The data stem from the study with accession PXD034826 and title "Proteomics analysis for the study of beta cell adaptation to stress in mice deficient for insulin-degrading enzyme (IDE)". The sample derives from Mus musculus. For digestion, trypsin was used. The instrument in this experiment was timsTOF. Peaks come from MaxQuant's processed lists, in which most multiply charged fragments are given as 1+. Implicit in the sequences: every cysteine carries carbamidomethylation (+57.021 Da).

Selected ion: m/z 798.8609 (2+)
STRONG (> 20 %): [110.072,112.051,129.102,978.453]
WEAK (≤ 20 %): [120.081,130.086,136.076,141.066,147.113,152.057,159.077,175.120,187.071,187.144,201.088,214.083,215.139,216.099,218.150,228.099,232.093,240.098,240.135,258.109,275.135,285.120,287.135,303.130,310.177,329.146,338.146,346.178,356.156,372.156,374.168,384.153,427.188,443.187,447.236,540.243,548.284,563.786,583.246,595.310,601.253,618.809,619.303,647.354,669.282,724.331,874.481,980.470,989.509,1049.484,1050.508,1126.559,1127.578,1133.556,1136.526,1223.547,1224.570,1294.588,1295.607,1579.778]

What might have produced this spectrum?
{"SSGAASSAPGGGDGVEYK": "near certain"}

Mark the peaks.
* 129.10 = y1-H2O
* 130.09 = y1-NH3
* 136.08 = immonium Y
* 141.07 = int AS-H2O
* 147.11 = y1
* 159.08 = int AS
* 214.08 = b3-H2O
* 216.10 = int SGA
* 232.09 = b3
* 275.14 = a4
* 285.12 = b4-H2O
* 287.14 = int SGAA
* 303.13 = b4
* 310.18 = y2
* 329.15 = int GDGV
* 356.16 = b5-H2O
* 374.17 = b5
* 384.15 = int PGGGD
* 443.19 = b6-H2O
* 595.31 = y5
* 601.25 = b8-H2O
* 978.45 = y10
* 1049.48 = y11
* 1136.53 = y12
* 1223.55 = y13
* 1294.59 = y14

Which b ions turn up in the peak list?
b3, b4 and b5.